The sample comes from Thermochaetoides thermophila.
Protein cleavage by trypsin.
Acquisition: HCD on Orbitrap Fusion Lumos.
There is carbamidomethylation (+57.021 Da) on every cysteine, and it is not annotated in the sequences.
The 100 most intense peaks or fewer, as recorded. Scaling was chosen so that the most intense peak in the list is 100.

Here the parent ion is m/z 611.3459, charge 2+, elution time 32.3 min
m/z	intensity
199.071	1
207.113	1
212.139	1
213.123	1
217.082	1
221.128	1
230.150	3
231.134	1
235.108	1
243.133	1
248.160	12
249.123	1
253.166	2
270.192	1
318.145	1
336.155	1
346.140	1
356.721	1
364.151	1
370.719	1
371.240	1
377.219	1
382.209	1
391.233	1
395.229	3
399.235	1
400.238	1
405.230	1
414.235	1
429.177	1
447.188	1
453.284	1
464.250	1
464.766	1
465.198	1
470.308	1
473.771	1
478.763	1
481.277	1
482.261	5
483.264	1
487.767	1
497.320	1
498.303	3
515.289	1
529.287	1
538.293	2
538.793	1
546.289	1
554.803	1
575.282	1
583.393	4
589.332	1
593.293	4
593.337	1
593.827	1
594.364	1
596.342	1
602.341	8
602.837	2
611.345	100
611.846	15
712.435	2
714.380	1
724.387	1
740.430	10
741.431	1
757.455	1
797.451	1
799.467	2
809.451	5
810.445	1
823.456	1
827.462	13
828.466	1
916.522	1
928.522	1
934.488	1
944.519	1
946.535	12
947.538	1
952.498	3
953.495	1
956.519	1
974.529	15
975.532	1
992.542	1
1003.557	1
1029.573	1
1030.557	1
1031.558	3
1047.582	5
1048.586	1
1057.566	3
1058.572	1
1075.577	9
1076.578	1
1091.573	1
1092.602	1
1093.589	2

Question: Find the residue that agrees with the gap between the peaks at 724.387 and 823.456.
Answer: The spacing of 99.069 matches valine (V), whose residue mass is 99.068.

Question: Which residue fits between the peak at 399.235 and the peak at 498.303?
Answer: Taking the difference yields 99.068, in agreement with valine (V), residue mass 99.068.

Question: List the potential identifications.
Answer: LREVIESFTK - 99%

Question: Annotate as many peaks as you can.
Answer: 248.160 -> y2, 395.229 -> y3, 482.261 -> y4, 724.387 -> y6, 823.456 -> y7, 952.498 -> y8, 554.803 -> y9²⁺, 270.192 -> b2, 399.235 -> b3, 498.303 -> b4, 740.430 -> b6, 370.719 -> b6²⁺, 827.462 -> b7, 414.235 -> b7²⁺, 974.529 -> b8, 487.767 -> b8²⁺, 1075.577 -> b9, 538.293 -> b9²⁺, 230.150 -> y2-H2O, 231.134 -> y2-NH3, 377.219 -> y3-H2O, 464.250 -> y4-H2O, 593.293 -> y5-H2O, 934.488 -> y8-H2O, 1091.573 -> y9-NH3, 546.289 -> y9-NH3²⁺, 253.166 -> b2-NH3, 382.209 -> b3-NH3, 481.277 -> b4-NH3, 594.364 -> b5-NH3, 809.451 -> b7-H2O, 405.230 -> b7-H2O²⁺, 956.519 -> b8-H2O, 478.763 -> b8-H2O²⁺, 1057.566 -> b9-H2O, 529.287 -> b9-H2O²⁺, 371.240 -> a3, 470.308 -> a4, 712.435 -> a6, 799.467 -> a7, 946.535 -> a8, 1047.582 -> a9, 602.341 -> prec-H2O²⁺, 611.345 -> prec²⁺, 199.071 -> internal ES-H2O, 207.113 -> internal SF-CO, 217.082 -> internal ES, 221.128 -> internal FT-CO, 235.108 -> internal SF, 243.133 -> internal IE, 249.123 -> internal FT, 318.145 -> internal SFT-H2O, 336.155 -> internal SFT, 346.140 -> internal ESF-H2O, 364.151 -> internal ESF, 465.198 -> internal ESFT, 400.238 -> b3 13C, 483.264 -> y4 13C, 538.793 -> b9²⁺ 13C, 602.837 -> prec-H2O²⁺ 13C, 611.846 -> prec²⁺ 13C, 741.431 -> b6 13C, 828.466 -> b7 13C, 947.538 -> a8 13C, 953.495 -> y8 13C, 975.532 -> b8 13C, 1048.586 -> a9 13C, 1058.572 -> b9-H2O 13C, 1076.578 -> b9 13C

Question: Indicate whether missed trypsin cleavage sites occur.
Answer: Uncut after R2; total 1.

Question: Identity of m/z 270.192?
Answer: Peak m/z 270.192 -> b2: the first 2 residues (LR), charge 1+.

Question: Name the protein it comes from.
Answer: ATP synthase subunit alpha (CTHT_0073120, G0SHR7, Chaetomium thermophilum), residues 538 to 547.